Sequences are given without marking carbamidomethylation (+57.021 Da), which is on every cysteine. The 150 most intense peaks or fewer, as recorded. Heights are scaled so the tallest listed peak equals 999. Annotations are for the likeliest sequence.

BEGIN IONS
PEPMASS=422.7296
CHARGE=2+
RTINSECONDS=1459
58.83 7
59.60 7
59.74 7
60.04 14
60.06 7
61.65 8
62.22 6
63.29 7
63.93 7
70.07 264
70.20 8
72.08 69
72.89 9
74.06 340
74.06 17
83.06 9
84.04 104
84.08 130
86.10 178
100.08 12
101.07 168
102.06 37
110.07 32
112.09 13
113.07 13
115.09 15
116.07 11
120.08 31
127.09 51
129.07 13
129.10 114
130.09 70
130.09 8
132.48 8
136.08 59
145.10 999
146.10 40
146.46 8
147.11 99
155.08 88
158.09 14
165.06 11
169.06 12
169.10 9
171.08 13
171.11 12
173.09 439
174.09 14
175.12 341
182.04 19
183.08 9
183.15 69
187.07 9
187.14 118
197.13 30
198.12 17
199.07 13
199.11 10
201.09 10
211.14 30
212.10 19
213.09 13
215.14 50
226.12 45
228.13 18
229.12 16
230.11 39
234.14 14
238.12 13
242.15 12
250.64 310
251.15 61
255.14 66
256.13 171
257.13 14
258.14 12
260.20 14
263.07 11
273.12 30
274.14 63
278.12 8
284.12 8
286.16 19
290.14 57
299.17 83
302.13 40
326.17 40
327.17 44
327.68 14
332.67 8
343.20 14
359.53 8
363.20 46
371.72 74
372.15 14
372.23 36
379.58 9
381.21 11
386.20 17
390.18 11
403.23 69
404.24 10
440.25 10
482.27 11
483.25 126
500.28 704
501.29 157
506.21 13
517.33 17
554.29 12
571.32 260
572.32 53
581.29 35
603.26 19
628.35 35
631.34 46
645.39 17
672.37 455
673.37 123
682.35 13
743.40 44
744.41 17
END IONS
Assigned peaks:
145.10 → a2+
500.28 → y4+
672.37 → y6+
173.09 → b2+
175.12 → y1+
74.06 → a1+
250.64 → y4++
70.07 → P immonium
571.32 → y5+
86.10 → L/I immonium
256.13 → b3-H2O+
501.29 → y4+ iso1
483.25 → y4-NH3+
673.37 → y6+ iso1
155.08 → b2-H2O+
403.23 → y3+
183.15 → int. PL-CO
274.14 → b3+
251.15 → y4++ iso1
290.14 → y2+
572.32 → y5+ iso1
363.20 → y7-H2O++
743.40 → y7+
327.17 → b4-H2O+
326.17 → int. PLD
146.10 → a2+ iso1
211.14 → int. PL
273.12 → y2-NH3+
286.16 → y5++
386.20 → y3-NH3+
229.12 → int. LD
257.13 → b3-H2O+ iso1
174.09 → b2+ iso1
158.09 → y1-NH3+
327.68 → y6-H2O++
112.09 → R-NH3 immonium
554.29 → y5-NH3+
482.27 → y4-H2O+
404.24 → y3+ iso1
169.10 → int. AP
Top candidate: TATAPLDR
How sure: almost certain
Chemical formula: C35H61N11O13; Calculated mass: 843.4450 Da; Precursor mass error: -0.5 ppm; Matched intensity: 71%; Bonds covered: 7 of 7; Taxon: Mytilus edulis; Measured neutral mass: 843.445 Da

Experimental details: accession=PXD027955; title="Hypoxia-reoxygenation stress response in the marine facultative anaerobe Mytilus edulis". In terms of species, the sample is from Mytilus edulis. The protease here was trypsin. Measured on Q Exactive.